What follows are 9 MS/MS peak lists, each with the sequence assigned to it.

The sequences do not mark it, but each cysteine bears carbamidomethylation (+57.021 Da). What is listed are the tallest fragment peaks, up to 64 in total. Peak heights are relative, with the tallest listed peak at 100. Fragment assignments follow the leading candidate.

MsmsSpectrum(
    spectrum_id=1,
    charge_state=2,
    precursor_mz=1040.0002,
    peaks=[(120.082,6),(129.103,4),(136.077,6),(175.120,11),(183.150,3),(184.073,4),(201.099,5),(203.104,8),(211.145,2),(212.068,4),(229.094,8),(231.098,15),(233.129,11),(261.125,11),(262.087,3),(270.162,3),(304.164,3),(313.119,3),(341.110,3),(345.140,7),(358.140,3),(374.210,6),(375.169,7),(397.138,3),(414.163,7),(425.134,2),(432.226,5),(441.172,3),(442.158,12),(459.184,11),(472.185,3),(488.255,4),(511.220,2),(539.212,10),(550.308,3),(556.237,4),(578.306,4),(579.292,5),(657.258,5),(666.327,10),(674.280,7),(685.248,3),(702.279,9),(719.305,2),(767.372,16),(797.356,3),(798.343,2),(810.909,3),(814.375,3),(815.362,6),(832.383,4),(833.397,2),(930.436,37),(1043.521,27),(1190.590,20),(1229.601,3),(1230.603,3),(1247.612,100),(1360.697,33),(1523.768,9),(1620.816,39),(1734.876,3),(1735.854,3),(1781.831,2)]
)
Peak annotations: 120.082: imm. F, 136.077: imm. Y, 175.120: y1, 201.099: internal NN-CO, 203.104: a2, 229.094: internal NN, 231.098: b2, 233.129: internal PY-CO, 261.125: internal PY, 304.164: y2, 345.140: b3, 358.140: internal ENN, 374.210: internal PYL, 375.169: internal NPY, 432.226: y3, 441.172: b4-H2O, 442.158: b4-NH3, 459.184: b4, 488.255: internal NPYL, 539.212: b5-NH3, 556.237: b5, 579.292: y4, 666.327: y5, 702.279: b6-NH3, 719.305: b6, 767.372: y6, 810.909: y13++, 814.375: b7-H2O, 815.362: b7-NH3, 832.383: b7, 930.436: y7, 1043.521: y8, 1190.590: y9, 1229.601: y10-H2O, 1230.603: y10-NH3, 1247.612: y10, 1360.697: y11, 1523.768: y12, 1620.816: y13, 1734.876: y14
Peptide call: TENNPYLGFIYTSFQER (confident)
Monoisotopic mass: 2077.9745 Da

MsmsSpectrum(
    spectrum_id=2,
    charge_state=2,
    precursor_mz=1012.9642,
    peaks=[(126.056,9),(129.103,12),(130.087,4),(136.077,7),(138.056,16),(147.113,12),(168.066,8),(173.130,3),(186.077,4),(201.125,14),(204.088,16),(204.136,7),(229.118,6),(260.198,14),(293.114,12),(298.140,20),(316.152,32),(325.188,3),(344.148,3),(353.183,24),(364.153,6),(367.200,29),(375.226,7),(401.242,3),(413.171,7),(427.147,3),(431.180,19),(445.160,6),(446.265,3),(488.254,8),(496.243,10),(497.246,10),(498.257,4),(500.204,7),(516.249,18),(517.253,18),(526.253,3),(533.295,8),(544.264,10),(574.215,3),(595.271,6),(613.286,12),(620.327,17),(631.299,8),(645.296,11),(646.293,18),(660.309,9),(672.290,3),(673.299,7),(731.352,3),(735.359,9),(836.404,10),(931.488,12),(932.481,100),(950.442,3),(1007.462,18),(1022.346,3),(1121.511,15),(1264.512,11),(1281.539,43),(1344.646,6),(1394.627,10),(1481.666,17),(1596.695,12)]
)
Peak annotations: 129.103: y1-H2O, 130.087: y1-NH3, 147.113: y1, 173.130: a2, 201.125: b2, 229.118: internal DL, 260.198: y2, 298.140: b3-H2O, 316.152: b3, 344.148: internal DLD, 375.226: y3, 431.180: internal SDLD, 446.265: y4, 526.253: b5-H2O, 533.295: y5, 544.264: b5, 613.286: b6-H2O, 620.327: y6, 631.299: b6, 735.359: y7, 836.404: y8, 950.442: y9, 1007.462: y10, 1121.511: y11, 1264.512: y12-NH3, 1281.539: y12, 1394.627: y13, 1481.666: y14, 1596.695: y15
Peptide call: ISDLDSICNGNTDSSADLK (confident)
Monoisotopic mass: 2023.9004 Da

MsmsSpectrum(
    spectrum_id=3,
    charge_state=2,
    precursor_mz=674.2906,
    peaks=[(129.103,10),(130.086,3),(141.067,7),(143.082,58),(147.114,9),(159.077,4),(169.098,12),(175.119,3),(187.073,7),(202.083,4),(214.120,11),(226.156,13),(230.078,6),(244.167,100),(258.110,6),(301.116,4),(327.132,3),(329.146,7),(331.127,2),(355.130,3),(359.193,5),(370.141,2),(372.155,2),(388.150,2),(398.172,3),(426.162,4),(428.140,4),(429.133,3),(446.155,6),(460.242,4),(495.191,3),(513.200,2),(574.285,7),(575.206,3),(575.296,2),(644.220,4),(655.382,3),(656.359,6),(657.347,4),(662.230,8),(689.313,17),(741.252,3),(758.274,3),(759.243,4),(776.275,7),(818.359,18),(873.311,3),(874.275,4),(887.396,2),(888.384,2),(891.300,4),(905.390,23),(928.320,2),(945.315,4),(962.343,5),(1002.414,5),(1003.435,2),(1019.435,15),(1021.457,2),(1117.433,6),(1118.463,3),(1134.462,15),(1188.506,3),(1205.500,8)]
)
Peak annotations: 129.103: y1-H2O, 130.086: y1-NH3, 143.082: b2, 147.114: y1, 159.077: internal AD-CO, 187.073: internal AD, 202.083: internal NS, 214.120: b3, 226.156: y2-H2O, 230.078: internal DN, 244.167: y2, 258.110: internal AAD, 301.116: internal ADN, 329.146: b4, 331.127: internal NSE, 359.193: y3, 372.155: internal AADN, 388.150: internal ADNS, 426.162: b5-NH3, 446.155: internal DNSE, 460.242: y4, 513.200: b6-NH3, 574.285: y5, 689.313: y6, 818.359: y7, 905.390: y8, 1002.414: y9-NH3, 1019.435: y9, 1117.433: y10-NH3, 1134.462: y10, 1205.500: y11
Peptide call: AAADNSEDNTDPK (confident)
Monoisotopic mass: 1346.5586 Da
Source protein: Oxysterol-binding protein-related protein 3B (ORP3B, Q9SR33)
Position in protein: 432-444

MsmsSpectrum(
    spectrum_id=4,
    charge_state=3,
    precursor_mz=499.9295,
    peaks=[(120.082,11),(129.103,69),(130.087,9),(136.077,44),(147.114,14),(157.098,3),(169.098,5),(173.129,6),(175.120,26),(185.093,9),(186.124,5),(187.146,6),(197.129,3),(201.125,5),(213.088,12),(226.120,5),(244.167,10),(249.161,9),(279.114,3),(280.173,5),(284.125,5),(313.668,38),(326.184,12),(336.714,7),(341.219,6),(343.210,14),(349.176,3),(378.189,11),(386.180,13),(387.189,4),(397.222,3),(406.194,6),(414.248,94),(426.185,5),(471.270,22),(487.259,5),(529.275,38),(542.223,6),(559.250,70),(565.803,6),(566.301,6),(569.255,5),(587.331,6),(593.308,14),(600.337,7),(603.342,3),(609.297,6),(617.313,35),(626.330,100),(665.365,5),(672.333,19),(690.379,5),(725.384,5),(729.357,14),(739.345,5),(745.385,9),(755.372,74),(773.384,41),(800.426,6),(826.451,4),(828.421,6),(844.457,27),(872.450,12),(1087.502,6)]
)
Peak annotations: 169.098: internal AP, 173.129: internal TV-CO, 175.120: y1, 185.093: internal PD-CO, 197.129: internal VP, 201.125: internal TV, 213.088: internal PD, 284.125: internal PDA, 313.668: y6++, 326.184: y3-NH3, 343.210: y3, 378.189: b7-H2O++, 397.222: y4-NH3, 414.248: y4, 529.275: y5, 542.223: b5-NH3, 559.250: b5, 609.297: y6-NH3, 626.330: y6, 672.333: b6, 745.385: a7, 755.372: b7-H2O, 773.384: b7, 826.451: y8, 844.457: a8, 872.450: b8
Peptide call: RAESDITVPDAPAR (confident)
Monoisotopic mass: 1496.7583 Da

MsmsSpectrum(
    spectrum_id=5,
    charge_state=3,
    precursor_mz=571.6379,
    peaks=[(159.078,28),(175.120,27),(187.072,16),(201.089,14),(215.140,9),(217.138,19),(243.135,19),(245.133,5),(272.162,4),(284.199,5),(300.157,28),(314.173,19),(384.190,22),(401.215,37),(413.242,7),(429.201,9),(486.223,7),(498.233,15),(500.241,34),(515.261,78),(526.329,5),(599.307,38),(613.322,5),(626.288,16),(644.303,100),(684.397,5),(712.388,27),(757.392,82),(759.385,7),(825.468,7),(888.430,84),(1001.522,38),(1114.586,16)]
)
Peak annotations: 159.078: a2, 175.120: y1, 187.072: b2, 201.089: internal EA, 215.140: internal IE-CO, 217.138: internal LM-CO, 243.135: internal IE, 245.133: internal LM, 272.162: a3, 284.199: internal AVL, 300.157: b3, 314.173: internal AIE, 384.190: y3-NH3, 401.215: y3, 413.242: internal IEAV, 429.201: b4, 498.233: y4-NH3, 500.241: b5, 515.261: y4, 599.307: b6, 626.288: y5-H2O, 644.303: y5, 684.397: a7, 712.388: b7, 757.392: y6, 825.468: b8, 888.430: y7, 1001.522: y8, 1114.586: y9
Peptide call: DAIEAVLLMIENPER (confident)
Monoisotopic mass: 1711.8815 Da

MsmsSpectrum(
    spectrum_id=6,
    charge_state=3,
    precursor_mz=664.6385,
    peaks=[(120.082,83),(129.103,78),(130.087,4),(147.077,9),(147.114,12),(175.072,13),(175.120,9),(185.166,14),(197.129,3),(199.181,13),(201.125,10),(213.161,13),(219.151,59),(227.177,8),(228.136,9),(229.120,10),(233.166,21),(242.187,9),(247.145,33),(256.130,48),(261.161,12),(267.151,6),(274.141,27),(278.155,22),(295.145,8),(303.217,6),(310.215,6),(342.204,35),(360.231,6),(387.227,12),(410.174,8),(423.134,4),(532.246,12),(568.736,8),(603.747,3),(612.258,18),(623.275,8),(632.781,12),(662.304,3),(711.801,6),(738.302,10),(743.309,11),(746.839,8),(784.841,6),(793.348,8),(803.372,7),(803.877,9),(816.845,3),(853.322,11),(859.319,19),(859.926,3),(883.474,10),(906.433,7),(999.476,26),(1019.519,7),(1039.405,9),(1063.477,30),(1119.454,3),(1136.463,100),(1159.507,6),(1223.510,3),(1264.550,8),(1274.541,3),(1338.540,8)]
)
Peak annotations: 120.082: imm. F, 175.120: y1, 219.151: a2, 247.145: b2, 303.217: y2, 360.231: b3, 410.174: internal FFD, 423.134: internal FDC, 532.246: y8++, 603.747: y9-NH3++, 612.258: y9++, 743.309: y11++, 784.841: y12-CH4SO++, 816.845: y12++, 999.476: y8-CH4SO, 1063.477: y8, 1159.507: y9-CH4SO, 1223.510: y9, 1274.541: y10-CH4SO, 1338.540: y10
Peptide call: FVLFFDCPEEEM[+15.9949]EKR (confident)
Monoisotopic mass: 1990.8805 Da

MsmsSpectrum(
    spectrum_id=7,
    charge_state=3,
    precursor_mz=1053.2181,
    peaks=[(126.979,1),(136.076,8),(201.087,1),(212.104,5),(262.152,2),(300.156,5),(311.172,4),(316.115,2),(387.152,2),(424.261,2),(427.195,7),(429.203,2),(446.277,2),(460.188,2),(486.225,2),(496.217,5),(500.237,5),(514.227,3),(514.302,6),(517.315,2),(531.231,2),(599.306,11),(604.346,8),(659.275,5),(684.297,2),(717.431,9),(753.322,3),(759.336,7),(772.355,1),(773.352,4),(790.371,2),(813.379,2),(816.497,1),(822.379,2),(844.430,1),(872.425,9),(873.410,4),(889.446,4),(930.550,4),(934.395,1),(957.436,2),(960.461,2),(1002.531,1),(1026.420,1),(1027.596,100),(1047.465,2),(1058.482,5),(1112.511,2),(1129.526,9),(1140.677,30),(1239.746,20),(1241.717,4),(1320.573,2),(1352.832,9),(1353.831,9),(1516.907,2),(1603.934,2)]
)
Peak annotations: 136.076: imm. Y, 201.087: internal EA, 212.104: internal PN, 262.152: y2, 300.156: b3, 311.172: internal PNV, 316.115: internal ADE, 387.152: internal ADEA, 424.261: internal VIPN, 427.195: internal PSNQ, 429.203: b4, 446.277: y4, 460.188: internal EAVC, 500.237: b5, 514.227: internal PSNQS, 514.302: y10++, 517.315: y5, 599.306: b6, 604.346: y6, 717.431: y7, 759.336: b7, 816.497: y8, 844.430: a8, 872.425: b8, 930.550: y9, 1027.596: y10, 1058.482: b10, 1129.526: b11, 1140.677: y11, 1239.746: y12, 1352.832: y13, 1353.831: y13 isotope
Peptide call: LADEAVCIGEAPSNQSYLVIPNVLSAAISR (confident)
Monoisotopic mass: 3156.6125 Da

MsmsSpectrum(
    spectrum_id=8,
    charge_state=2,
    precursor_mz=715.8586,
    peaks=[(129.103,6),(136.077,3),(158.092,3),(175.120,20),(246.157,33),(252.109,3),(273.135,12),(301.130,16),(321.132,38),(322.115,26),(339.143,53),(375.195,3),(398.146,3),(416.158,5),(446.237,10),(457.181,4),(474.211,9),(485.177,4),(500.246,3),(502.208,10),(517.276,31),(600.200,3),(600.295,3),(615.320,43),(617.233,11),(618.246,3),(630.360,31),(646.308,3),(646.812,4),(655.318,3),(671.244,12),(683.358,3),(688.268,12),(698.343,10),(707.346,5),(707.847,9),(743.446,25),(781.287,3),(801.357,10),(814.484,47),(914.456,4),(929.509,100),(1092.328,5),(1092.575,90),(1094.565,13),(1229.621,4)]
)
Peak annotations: 136.077: imm. Y, 158.092: y1-NH3, 175.120: y1, 246.157: y2, 252.109: internal NH, 273.135: internal HY-CO, 301.130: internal HY, 321.132: b3-H2O, 322.115: b3-NH3, 339.143: b3, 416.158: internal HYD, 446.237: y4, 474.211: a4, 485.177: b4-NH3, 500.246: y5-NH3, 502.208: b4, 517.276: y5, 615.320: y11++, 617.233: b5, 630.360: y6, 671.244: b6-NH3, 688.268: b6, 707.346: precursor-NH3++, 743.446: y7, 801.357: b7, 814.484: y8, 929.509: y9, 1092.575: y10
Peptide call: SNHYDALLAAEAR (confident)
Monoisotopic mass: 1429.6950 Da

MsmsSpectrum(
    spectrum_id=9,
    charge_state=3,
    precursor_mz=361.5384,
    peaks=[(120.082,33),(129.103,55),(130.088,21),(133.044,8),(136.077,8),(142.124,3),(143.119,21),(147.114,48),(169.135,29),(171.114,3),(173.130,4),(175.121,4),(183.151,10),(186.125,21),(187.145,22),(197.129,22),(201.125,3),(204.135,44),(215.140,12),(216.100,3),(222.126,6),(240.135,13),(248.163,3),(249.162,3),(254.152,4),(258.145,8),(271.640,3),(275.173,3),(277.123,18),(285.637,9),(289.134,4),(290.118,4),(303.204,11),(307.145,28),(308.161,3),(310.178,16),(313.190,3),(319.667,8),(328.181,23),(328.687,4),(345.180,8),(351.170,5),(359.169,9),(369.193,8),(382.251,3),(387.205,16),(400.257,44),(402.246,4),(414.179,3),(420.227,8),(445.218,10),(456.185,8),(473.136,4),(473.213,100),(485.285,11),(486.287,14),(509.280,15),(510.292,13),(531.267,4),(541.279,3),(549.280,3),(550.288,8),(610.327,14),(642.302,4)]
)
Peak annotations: 129.103: y1-H2O, 130.088: y1-NH3, 147.114: y1, 186.125: y2-H2O, 204.135: y2, 254.152: internal PVG, 277.123: b5-NH3++, 285.637: b5++, 303.204: y3, 359.169: b3, 400.257: y4, 445.218: a4, 456.185: b4-NH3, 473.213: b4
Peptide call: SDRNPIPVGK (confident)
Monoisotopic mass: 1081.5880 Da

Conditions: The biological source of the sample is Arabidopsis thaliana. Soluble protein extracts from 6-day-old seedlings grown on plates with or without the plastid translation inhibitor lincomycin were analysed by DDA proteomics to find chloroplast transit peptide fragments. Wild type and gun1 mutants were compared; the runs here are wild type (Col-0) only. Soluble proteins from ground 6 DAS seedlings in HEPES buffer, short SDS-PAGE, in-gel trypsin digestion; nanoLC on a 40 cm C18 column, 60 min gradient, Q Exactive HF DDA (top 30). Digestion of the proteins employed trypsin.